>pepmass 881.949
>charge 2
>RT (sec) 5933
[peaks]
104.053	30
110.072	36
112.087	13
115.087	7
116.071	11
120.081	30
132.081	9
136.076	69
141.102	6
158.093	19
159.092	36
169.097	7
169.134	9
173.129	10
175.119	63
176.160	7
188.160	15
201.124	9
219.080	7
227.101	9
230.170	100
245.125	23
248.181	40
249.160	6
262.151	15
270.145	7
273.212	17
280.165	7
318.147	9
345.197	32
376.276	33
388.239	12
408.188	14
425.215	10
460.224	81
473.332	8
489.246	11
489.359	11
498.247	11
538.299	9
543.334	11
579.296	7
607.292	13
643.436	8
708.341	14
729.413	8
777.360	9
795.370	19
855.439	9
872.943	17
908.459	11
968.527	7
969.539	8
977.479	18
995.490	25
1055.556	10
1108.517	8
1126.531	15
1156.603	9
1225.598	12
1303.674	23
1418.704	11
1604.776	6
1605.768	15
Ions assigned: y1 +R at 175.119 | y2 +S at 262.151 | y3 +Y at 425.215 | y4 +L at 538.299 | y7 +SMV at 855.439 | y8 +L at 968.527 | y9 +S at 1055.556 | y10 +T at 1156.603 | y11 +F at 1303.674 | y12 +D at 1418.704 | b1 +(tmt)-D at 345.197 | b2 +D at 460.224 | b3 +F at 607.292 | b4 +T at 708.341 | b5 +S at 795.370 | b6 +L at 908.459 | b7 +S at 995.490 | b8 +M at 1126.531 | b9 +V at 1225.598 | y1-NH3 at 158.093 | y2-NH3 at 245.125 | y3-NH3 at 408.188 | b5-H2O at 777.360 | b7-H2O at 977.479 | b8-H2O at 1108.517 | a3 at 579.296 | p-H2O^2 at 872.943 | int SL-CO at 173.129 | int SL at 201.124 | int SM at 219.080 | int SMV at 318.147 | imm(M) at 104.053 | imm(R-NH3) at 112.087 | imm(F) at 120.081 | imm(Y) at 136.076 | intact tag at 230.170
Best hit: (tmt)-DDFTSLSMVLYSR (prob. 0.99)
Modifications: a TMT 6/10/11-plex tag on the N-terminus; Theoretical neutral mass: 1761.8810 Da; Bonds covered: 12 of 12; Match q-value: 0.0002; From protein: Vitamin D-binding protein (I7CT57); Location: 38-50; Measured neutral mass: 1761.883 Da; Order not shown by the fragments: none

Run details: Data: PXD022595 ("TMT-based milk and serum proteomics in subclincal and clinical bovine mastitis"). The sample was taken from Bos taurus. Recorded for this sample: material: serum. The sample was digested using trypsin. MS instrument: Q Exactive.